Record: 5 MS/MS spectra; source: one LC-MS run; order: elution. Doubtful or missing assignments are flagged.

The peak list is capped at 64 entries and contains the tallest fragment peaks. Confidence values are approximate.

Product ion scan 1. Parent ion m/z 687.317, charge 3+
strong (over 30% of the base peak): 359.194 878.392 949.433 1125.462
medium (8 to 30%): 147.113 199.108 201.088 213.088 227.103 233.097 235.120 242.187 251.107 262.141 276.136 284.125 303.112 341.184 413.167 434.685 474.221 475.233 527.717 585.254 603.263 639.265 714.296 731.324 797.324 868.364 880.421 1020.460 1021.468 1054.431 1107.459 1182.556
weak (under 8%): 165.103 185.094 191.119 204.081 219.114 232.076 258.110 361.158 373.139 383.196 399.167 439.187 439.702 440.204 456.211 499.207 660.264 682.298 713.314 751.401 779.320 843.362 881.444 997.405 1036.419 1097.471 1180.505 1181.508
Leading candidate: LKPEPDAQ[Deamidated]C[Carbamidomethyl]AAFQEDPDK
How sure: 98%
Runners-up: n/a
Cleavages seen: 12 of 17 | Stretches of unproven order: L1-K2, P3-A7
Labelled peaks: 147.113 y1 | 262.141 y2 | 359.194 y3 | 474.221 y4 | 603.263 y5 | 731.324 y6 | 878.392 y7 | 439.702 y7++ | 949.433 y8 | 1020.460 y9 | 1180.505 y10 | 242.187 b2 | 751.401 b7 | 1182.556 b11 | 341.184 y3-H2O | 456.211 y4-H2O | 585.254 y5-H2O | 713.314 y6-H2O | 714.296 y6-NH3 | 185.094 int. PD-CO | 191.119 int. AF-CO | 199.108 int. PE-CO | 201.088 int. AQ[Deamidated] | 204.081 int. C[Carbamidomethyl]A-CO | 213.088 int. PD | 219.114 int. AF | 227.103 int. PE | 232.076 int. C[Carbamidomethyl]A | 258.110 int. QE | 276.136 int. FQ | 284.125 int. PDA | 303.112 int. C[Carbamidomethyl]AA | 373.139 int. QED | 413.167 int. EPDA | 439.187 int. PEPD | 639.265 int. PEPDAQ[Deamidated] | 1021.468 y9 M+1 | 1181.508 y10 M+1

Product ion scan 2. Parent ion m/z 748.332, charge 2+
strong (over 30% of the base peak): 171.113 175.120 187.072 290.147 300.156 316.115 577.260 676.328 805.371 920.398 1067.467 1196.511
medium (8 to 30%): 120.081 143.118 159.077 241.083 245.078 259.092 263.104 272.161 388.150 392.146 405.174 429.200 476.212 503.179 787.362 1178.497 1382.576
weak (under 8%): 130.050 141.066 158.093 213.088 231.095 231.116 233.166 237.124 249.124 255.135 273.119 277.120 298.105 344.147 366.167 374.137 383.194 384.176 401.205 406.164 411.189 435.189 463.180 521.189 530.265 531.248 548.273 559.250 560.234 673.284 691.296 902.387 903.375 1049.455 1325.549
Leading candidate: LGQ[Deamidated]EFDEVTADDR
How sure: 99%
Runners-up: n/a
Cleavages seen: 12 of 12 | Stretches of unproven order: none
Labelled peaks: 175.120 y1 | 290.147 y2 | 405.174 y3 | 476.212 y4 | 577.260 y5 | 676.328 y6 | 805.371 y7 | 920.398 y8 | 1067.467 y9 | 1196.511 y10 | 1325.549 y11 | 1382.576 y12 | 171.113 b2 | 300.156 b3 | 429.200 b4 | 691.296 b6 | 158.093 y1-NH3 | 273.119 y2-NH3 | 388.150 y3-NH3 | 560.234 y5-NH3 | 787.362 y7-H2O | 903.375 y8-NH3 | 1049.455 y9-H2O | 1178.497 y10-H2O | 411.189 b4-H2O | 673.284 b6-H2O | 902.387 b8-NH3 | 143.118 a2 | 272.161 a3 | 401.205 a4 | 159.077 int. GQ[Deamidated]-CO | 187.072 int. GQ[Deamidated] | 241.083 int. Q[Deamidated]E-H2O | 245.078 int. DE | 249.124 int. EF-CO | 259.092 int. Q[Deamidated]E | 263.104 int. FD | 277.120 int. EF | 298.105 int. GQ[Deamidated]E-H2O | 316.115 int. GQ[Deamidated]E | 344.147 int. DEV | 374.137 int. EFD-H2O | 392.146 int. EFD | 406.164 int. Q[Deamidated]EF | 463.180 int. GQ[Deamidated]EF | 521.189 int. Q[Deamidated]EFD | 120.081 immonium F

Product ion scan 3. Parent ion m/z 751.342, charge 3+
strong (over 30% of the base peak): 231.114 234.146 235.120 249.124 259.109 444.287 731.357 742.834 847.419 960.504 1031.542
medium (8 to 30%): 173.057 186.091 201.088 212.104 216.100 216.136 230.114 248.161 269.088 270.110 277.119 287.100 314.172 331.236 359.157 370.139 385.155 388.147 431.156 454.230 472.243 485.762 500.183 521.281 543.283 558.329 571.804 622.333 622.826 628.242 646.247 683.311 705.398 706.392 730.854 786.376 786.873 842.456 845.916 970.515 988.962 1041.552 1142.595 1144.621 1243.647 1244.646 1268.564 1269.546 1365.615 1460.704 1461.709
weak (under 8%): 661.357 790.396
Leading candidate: EFGDNTQGC[Carbamidomethyl]TTAGAHFNPLSK
How sure: 99%
Runners-up: n/a
Cleavages seen: 11 of 20 | Stretches of unproven order: E1-F2, G3-Q7, G8-C9, G13-A14, P18-L19, S20-K21
Labelled peaks: 234.146 y2 | 444.287 y4 | 558.329 y5 | 705.398 y6 | 842.456 y7 | 970.515 y9 | 485.762 y9++ | 1041.552 y10 | 521.281 y10++ | 1142.595 y11 | 571.804 y11++ | 1243.647 y12 | 622.333 y12++ | 1460.704 y14 | 730.854 y14++ | 277.119 b2 | 216.136 y2-H2O | 786.376 y15-NH3++ | 259.109 b2-H2O | 431.156 b4-H2O | 646.247 b6-H2O | 249.124 a2 | 212.104 int. TAG-H2O | 230.114 int. TAG | 287.100 int. GDN | 388.147 int. GDNT | 731.357 y14++ M+1 | 786.873 y15-NH3++ M+1 | 1244.646 y12 M+1 | 1461.709 y14 M+1

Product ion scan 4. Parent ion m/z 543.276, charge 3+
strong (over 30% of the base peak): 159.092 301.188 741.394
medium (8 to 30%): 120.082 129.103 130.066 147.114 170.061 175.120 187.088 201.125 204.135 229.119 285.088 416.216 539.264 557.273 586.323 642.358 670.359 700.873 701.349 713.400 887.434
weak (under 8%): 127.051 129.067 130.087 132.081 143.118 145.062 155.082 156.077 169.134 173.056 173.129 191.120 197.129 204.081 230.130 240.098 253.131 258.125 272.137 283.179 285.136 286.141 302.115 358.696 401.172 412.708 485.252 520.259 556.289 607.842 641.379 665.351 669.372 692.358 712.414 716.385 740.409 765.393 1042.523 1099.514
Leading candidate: N[Deamidated]RPTSIAWDGLDPGK
How sure: 99%
Runners-up: n/a
Cleavages seen: 11 of 14 | Stretches of unproven order: N1-R2, P3-S5
Labelled peaks: 147.114 y1 | 204.135 y2 | 301.188 y3 | 416.216 y4 | 586.323 y6 | 701.349 y7 | 887.434 y8 | 272.137 b2 | 557.273 b5 | 670.359 b6 | 741.394 b7 | 1099.514 b10 | 129.103 y1-H2O | 130.087 y1-NH3 | 283.179 y3-H2O | 539.264 b5-H2O | 642.358 a6 | 713.400 a7 | 145.062 int. DG-CO | 155.082 int. PG | 173.056 int. DG | 173.129 int. SI-CO | 201.125 int. SI | 229.119 int. LD | 230.130 int. AW-CO | 258.125 int. AW | 286.141 int. PTS | 302.115 int. WD | 159.092 immonium W

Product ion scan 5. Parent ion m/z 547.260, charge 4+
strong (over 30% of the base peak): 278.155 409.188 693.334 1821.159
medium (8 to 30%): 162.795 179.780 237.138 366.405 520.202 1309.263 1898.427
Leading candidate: HVGDLGNVTADEN[Deamidated]GKADVDMK
How sure: 55%
Runners-up: none of these (45%)
Labelled peaks: 278.155 y2 | 237.138 b2 | 409.188 b4 | 693.334 b7

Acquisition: The digest was prepared with trypsin. Spectra from Q Exactive HF.